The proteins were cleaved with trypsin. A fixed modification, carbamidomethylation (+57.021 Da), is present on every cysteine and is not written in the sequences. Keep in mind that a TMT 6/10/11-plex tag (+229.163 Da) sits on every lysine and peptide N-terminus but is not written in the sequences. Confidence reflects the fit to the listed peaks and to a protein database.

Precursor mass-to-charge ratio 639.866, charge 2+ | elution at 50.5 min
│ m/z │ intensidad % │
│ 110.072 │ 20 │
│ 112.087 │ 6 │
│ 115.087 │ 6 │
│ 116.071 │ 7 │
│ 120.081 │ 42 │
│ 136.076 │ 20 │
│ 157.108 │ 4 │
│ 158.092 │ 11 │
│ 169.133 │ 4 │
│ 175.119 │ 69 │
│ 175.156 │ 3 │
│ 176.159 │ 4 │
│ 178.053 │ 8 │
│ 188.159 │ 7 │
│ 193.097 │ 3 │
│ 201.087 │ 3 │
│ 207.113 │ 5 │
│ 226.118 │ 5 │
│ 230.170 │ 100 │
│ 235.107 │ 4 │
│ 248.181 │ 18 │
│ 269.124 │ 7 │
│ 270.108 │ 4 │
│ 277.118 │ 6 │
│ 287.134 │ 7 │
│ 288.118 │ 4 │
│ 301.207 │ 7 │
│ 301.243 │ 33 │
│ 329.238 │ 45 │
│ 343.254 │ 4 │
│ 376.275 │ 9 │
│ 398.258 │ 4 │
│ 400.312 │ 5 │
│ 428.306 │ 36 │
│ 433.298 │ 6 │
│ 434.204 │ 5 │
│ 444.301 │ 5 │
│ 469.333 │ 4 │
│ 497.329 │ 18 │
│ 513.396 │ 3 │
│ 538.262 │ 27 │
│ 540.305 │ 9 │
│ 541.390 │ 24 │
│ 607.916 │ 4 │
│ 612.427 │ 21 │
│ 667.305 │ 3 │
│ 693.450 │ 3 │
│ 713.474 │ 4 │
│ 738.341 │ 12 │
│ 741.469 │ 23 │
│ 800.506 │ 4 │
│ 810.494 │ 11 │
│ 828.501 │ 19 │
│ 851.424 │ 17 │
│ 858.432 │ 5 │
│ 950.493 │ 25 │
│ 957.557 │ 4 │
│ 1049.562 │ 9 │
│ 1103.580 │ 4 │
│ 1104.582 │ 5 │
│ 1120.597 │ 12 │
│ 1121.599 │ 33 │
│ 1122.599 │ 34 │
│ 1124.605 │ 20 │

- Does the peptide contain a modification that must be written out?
  No, nothing to report.

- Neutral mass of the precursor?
  It is 1277.717 Da, since (m/z − 1.00728) × 2 gives that value.

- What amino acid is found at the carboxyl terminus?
  The residue is arginine (R).

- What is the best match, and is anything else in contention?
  {"VVIAESFER": "near certain, 99%"}

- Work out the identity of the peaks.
  112.087	imm R-NH3
120.081	imm F
157.108	y1-H2O
158.092	y1-NH3
175.119	y1
201.087	int. AE
207.113	int. SF-CO
230.170	whole tag
235.107	int. SF
270.108	int. AES-H2O
277.118	int. FE
287.134	y2-NH3
288.118	int. AES
301.243	a1
329.238	b1
400.312	a2
428.306	b2
434.204	y3-NH3
513.396	a3
538.262	y4
541.390	b3
612.427	b4
667.305	y5
713.474	a5
738.341	y6
741.469	b5
800.506	a6
810.494	b6-H2O
828.501	b6
851.424	y7
950.493	y8
957.557	b7-H2O

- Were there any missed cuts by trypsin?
  None were missed.

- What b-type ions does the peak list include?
  b1, b2, b3, b4, b5 and b6.